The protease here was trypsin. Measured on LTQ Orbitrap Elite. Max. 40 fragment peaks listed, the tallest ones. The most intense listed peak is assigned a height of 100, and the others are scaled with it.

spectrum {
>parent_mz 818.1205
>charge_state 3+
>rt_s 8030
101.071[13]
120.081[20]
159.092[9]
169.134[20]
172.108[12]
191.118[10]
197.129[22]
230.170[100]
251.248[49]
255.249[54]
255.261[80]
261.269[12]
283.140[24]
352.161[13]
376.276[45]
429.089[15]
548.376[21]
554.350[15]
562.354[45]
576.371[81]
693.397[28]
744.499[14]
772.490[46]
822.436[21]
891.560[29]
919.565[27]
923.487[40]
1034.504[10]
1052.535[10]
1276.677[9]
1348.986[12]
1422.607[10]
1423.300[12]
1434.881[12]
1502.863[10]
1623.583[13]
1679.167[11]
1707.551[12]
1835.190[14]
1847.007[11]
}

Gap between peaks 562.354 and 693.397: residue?
The separation is 131.043, consistent with methionine (M) at residue mass 131.040.

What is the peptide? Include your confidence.
* FAK(tmt)PVFPGQSLQTEMWK(tmt), probability 99%

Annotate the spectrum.
230.170 intact tag, 576.371 b(3), 772.490 b(5), 562.354 y(2), 376.276 y(1), 923.487 y(5), 891.560 a(6), 693.397 y(3), 919.565 b(6), 283.140 int. PGQ, 548.376 a(3), 822.436 y(4), 120.081 F immonium, 744.499 a(5), 101.071 Q immonium, 191.118 a(2), 159.092 W immonium

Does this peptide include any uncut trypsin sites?
No, none.

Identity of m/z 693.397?
m/z 693.397, ion y(3), the last 3 residues (MWK), charge 1+.